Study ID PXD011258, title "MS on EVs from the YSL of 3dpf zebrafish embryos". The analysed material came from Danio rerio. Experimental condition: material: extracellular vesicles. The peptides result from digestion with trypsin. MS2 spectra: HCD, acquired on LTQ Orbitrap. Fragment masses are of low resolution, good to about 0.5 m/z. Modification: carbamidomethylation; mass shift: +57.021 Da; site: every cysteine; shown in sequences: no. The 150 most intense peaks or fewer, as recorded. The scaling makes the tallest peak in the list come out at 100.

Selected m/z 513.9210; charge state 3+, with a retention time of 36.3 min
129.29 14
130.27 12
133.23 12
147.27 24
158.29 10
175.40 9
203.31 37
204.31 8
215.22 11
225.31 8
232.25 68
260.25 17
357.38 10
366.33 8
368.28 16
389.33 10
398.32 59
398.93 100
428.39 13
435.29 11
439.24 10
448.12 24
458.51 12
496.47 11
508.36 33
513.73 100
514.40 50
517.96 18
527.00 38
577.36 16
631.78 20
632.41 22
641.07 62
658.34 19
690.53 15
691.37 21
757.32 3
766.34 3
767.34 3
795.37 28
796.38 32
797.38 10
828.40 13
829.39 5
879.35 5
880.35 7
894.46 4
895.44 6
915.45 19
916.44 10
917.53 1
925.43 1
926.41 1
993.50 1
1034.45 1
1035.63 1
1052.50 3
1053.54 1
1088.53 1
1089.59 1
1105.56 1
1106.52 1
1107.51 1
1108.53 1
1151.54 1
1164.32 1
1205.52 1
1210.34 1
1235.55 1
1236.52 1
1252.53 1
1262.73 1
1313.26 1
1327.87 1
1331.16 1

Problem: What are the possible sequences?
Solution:
1) CVEVHSHNAAFIR (confident)

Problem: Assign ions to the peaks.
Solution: {"435.29": "y3", "458.51": "y8^2", "517.96": "b9^2 or y9-H2O^2", "527.00": "y9^2", "577.36": "y5", "631.78": "y11-H2O^2", "641.07": "y11^2", "690.53": "y12^2", "691.37": "y6", "828.40": "y7", "829.39": "y7+i", "915.45": "y8", "916.44": "y8+i", "1034.45": "b9", "1052.50": "y9", "1053.54": "y9+i", "1252.53": "b11"}